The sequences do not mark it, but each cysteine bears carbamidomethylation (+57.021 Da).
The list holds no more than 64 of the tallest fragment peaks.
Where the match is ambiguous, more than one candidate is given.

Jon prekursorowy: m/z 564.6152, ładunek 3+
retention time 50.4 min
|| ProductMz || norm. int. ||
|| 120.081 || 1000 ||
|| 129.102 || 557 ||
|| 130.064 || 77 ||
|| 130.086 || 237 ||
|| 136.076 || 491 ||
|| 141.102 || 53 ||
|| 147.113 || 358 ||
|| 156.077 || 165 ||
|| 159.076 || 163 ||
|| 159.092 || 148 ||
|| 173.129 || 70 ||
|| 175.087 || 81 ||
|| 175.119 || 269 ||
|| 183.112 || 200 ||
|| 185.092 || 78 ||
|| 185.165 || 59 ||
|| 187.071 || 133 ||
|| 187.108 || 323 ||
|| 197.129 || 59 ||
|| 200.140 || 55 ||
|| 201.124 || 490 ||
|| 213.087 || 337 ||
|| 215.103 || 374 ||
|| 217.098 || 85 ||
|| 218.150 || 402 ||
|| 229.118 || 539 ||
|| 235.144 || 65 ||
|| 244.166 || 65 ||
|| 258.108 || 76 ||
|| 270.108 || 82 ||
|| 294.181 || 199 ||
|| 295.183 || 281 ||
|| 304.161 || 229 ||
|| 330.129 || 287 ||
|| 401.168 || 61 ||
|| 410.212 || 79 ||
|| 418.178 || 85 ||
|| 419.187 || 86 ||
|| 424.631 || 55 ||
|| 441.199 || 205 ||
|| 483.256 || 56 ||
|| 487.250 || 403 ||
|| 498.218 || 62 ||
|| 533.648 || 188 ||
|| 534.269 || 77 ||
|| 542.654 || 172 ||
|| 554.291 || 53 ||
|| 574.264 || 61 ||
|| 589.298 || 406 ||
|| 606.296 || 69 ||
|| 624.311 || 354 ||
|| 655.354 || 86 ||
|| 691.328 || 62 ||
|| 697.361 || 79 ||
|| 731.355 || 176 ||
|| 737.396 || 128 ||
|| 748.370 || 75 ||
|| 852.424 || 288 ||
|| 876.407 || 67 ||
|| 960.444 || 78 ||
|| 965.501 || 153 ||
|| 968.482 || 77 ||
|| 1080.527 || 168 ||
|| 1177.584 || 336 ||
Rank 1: IDVDAPDIDIHGPDAK isolated at M+1
Confidence in the match: 90%
Bonds covered: 10 of 15; Precursor neutral mass: 1690.824 Da (M+1 peak); Residues whose order the peaks leave open: I1-D2, V3-A5, G12-D14
Fragment ions:
  129.102 y1-H2O
  130.086 y1-NH3
  147.113 y1
  200.140 y2-H2O
  201.124 a2
  218.150 y2
  229.118 b2
  270.108 internal GPD
  330.129 internal DVD
  401.168 internal DVDA
  441.199 internal PDID
  483.256 y9++
  487.250 y5
  589.298 y11++
  606.296 y6-H2O
  624.311 y6
  737.396 y7
  852.424 y8
  965.501 y9
  1080.527 y10
  1177.584 y11

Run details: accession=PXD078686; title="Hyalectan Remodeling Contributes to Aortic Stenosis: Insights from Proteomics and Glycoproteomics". Species sampled: Homo sapiens. Sample details: material: aortic valve leaflet; extract: 4 M guanidine hydrochloride extract (core matrisome), deglycosylated. Proteolytic enzyme: trypsin. Instrument: Q Exactive HF; fragmentation: HCD.